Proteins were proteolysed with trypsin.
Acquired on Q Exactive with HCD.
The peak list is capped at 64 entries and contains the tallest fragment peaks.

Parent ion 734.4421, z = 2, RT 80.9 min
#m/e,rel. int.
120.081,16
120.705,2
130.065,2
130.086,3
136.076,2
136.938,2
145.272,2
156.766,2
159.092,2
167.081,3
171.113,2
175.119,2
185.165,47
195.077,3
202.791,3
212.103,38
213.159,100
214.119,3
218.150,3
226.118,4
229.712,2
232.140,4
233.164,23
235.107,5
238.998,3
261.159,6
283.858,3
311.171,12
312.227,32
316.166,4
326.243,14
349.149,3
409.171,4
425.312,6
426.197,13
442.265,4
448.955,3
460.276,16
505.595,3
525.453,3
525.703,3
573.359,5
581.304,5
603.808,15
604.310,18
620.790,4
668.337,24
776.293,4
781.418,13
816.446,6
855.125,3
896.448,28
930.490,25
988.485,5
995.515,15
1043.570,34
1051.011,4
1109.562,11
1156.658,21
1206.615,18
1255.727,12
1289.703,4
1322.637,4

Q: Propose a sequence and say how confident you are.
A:
- VLVLLNNELELAK: firm

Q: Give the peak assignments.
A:
218.150 → y2
460.276 → y4
573.359 → y5
816.446 → y7
930.490 → y8
1043.570 → y9
1156.658 → y10
1255.727 → y11
213.159 → b2
312.227 → b3
425.312 → b4
130.086 → y1-NH3
442.265 → y4-H2O
185.165 → a2
326.243 → int(LVL)
Likely interfering peptide: IFPNVDISTTFGR [z=2] - y1 175.119, y2 232.140, b2 261.159, y5 581.304, y6 668.337, y7 781.418, y8 896.448, y9 995.515, y10 1109.562, y11 1206.615